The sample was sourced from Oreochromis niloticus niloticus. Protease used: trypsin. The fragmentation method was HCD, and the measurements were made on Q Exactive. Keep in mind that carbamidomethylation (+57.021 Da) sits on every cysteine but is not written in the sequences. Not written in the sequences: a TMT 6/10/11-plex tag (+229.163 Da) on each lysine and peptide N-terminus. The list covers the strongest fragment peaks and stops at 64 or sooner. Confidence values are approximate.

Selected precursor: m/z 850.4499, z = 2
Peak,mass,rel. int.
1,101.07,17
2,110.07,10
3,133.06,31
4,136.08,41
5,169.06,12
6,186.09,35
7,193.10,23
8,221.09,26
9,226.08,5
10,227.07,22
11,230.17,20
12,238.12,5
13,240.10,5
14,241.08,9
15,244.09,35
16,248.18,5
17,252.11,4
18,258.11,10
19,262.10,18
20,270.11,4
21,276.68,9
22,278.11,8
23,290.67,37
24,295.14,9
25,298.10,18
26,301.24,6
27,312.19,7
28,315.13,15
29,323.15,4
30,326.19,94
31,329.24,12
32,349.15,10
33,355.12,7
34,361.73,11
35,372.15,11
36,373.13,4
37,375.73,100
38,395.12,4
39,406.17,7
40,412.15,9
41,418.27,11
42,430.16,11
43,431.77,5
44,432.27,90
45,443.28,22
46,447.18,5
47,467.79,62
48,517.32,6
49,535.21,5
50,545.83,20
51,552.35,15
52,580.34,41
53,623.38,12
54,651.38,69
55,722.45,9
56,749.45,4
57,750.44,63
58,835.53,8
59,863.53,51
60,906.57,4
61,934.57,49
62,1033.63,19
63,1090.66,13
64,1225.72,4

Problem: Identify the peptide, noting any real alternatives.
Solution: VNHAVLAVGYGQEN 99%

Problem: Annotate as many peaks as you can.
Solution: immonium Q at 101.07; immonium H at 110.07; y1 at 133.06; immonium Y at 136.08; int GQ at 186.09; int GY-CO at 193.10; int GY at 221.09; intact tag at 230.17; int QE-H2O at 240.10; y2-H2O at 244.09; int NH at 252.11; int QE at 258.11; y2 at 262.10; int GYG at 278.11; a1 at 301.24; int GQE at 315.13; int NHA at 323.15; b1 at 329.24; int YGQ at 349.15; y3-H2O at 372.15; y3-NH3 at 373.13; int GYGQ at 406.17; y4-NH3 at 430.16; b2 at 443.28; y4 at 447.18; b7(2+) at 467.79; b8(2+) at 517.32; b9(2+) at 545.83; a3 at 552.35; b3 at 580.34; a4 at 623.38; b4 at 651.38; a5 at 722.45; b5 at 750.44; a6 at 835.53; b6 at 863.53; a7 at 906.57; b7 at 934.57; b8 at 1033.63; b9 at 1090.66

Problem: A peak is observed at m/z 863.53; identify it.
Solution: The signal at m/z 863.53 is annotated b6: the first 6 residues (VNHAVL), charge 1+.

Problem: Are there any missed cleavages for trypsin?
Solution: It has none.

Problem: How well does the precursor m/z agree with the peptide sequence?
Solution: Referenced to the computed m/z of 850.4519, the error is -2.3 ppm.

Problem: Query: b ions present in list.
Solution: b1, b2, b3, b4, b5, b6, b7, b8 and b9.